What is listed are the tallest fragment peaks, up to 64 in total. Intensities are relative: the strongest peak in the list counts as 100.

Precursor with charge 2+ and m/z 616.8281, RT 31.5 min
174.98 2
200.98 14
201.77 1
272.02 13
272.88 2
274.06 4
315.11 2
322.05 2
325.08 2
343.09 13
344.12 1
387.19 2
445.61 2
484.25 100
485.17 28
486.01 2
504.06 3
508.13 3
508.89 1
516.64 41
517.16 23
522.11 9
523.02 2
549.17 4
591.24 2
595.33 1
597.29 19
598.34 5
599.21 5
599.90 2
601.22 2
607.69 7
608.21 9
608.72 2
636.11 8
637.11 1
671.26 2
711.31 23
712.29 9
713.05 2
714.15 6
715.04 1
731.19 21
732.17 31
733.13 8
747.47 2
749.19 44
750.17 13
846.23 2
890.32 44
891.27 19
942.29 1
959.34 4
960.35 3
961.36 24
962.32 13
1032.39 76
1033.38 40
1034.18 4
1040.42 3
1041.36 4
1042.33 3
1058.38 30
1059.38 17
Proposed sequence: none found
Precursor neutral mass: 1231.642 Da

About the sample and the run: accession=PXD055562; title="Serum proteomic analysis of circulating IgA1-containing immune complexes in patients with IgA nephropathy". Material from Homo sapiens was analysed. Digestion: trypsin. These spectra were measured on LTQ Orbitrap Velos. Fragment masses are of low resolution, good to about 0.5 m/z.